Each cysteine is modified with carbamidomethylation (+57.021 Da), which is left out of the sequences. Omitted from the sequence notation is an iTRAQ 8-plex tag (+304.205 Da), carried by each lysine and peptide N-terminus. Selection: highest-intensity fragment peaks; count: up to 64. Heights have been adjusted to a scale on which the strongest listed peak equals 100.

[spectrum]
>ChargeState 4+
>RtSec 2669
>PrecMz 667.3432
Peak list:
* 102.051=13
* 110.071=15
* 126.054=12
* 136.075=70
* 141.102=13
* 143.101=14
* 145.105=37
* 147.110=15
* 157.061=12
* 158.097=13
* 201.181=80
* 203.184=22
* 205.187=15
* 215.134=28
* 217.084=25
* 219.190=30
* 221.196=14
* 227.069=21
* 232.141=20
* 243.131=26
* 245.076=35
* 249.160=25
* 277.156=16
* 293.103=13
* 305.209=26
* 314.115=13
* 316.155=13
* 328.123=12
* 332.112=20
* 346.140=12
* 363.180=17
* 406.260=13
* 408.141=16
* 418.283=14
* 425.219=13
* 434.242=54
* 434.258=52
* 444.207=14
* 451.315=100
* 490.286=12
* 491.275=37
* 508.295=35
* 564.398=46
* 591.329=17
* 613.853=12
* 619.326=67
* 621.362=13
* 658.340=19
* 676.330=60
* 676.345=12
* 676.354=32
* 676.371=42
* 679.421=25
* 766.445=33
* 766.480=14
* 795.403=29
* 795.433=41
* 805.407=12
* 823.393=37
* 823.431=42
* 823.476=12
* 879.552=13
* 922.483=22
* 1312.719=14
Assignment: EGQGFVSEDEYLEISDIK (very high)
Modified residues: only the fixed ones
Chemical formula: C104[13C]14H184N26[15N]2O41
Monoisotopic mass: 2665.3584 Da
Precursor mass error: -5.5 ppm
Matched intensity: 38%
Protein: Opioid-binding protein/cell adhesion molecule (Opcml, P32736)
Species: Rattus norvegicus
Neutral mass: 2665.344 Da
Peak assignments: 451.32 is y1 | 564.40 is y2 | 679.42 is y3 | 766.45 is y4 | 879.55 is y5 | 434.26 is b1 | 491.28 is b2 | 619.33 is b3 | 676.35 is b4 | 823.43 is b5 | 922.48 is b6 | 658.34 is b4-H2O | 805.41 is b5-H2O | 406.26 is a1 | 591.33 is a3 | 408.14 is int(DEY) | 136.08 is Imm-Y | 305.21 is tag ion

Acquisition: organism=Rattus norvegicus. Sample conditions: strain: Sprague-Dawley; material: whole brain tissue; time: 24 h after surgery; mixed groups: cecal ligation and puncture sepsis and sham surgery. Protease: trypsin. The data come from TripleTOF 5600.